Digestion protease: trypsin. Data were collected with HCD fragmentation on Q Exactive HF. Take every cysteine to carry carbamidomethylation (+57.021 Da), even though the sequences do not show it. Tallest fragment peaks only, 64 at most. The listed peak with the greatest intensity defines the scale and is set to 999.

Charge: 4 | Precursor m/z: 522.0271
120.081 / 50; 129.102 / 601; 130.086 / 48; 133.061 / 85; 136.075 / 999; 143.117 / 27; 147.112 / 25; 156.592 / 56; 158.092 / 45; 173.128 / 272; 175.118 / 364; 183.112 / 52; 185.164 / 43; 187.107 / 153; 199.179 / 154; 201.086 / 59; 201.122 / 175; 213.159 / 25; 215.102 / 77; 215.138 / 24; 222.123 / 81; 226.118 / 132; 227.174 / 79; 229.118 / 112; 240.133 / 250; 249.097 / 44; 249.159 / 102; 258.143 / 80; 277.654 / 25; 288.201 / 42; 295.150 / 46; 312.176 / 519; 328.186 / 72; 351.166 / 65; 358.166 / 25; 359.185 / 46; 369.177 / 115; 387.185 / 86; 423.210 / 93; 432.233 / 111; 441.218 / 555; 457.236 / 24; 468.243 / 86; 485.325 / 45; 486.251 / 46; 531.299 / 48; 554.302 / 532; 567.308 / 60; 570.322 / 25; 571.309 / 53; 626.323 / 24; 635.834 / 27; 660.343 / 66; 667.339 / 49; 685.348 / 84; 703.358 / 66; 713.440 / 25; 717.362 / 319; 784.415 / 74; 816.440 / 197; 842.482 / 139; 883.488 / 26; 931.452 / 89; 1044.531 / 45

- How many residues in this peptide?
  17 residues.

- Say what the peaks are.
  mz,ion
136.075,imm Y
441.218,y3
554.302,y4
312.176,y2
175.118,y1
717.362,y5
240.133,b2-H2O
816.440,y6
201.122,internal EV-CO
187.107,internal DV-CO
369.177,b3-H2O
229.118,internal EV
423.210,y3-H2O
931.452,y7
387.185,b3
468.243,b4-H2O
685.348,y11-NH3 2+
258.143,b2
215.102,internal DV
328.186,internal EVV
567.308,b5-H2O
156.592,y2 2+
295.150,y2-NH3
486.251,b4
359.185,y5 2+
1044.531,y8
158.092,y1-NH3
185.164,internal VL-CO
277.654,y4 2+
213.159,internal VL
457.236,internal VNKD
626.323,b11-H2O 2+

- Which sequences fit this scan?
  EKEVVNKDVLDVYIEHR
Estimated probability: 0.99

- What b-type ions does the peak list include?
  b2, b3 and b4.

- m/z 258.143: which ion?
  m/z 258.143 = b2; the first 2 residues (EK), charge 1+.

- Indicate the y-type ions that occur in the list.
  y1, y2, y3, y4, y5, y6, y7 and y8.

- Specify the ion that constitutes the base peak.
  The annotation at m/z 136.075 is imm Y, which stands for the immonium ion of tyrosine.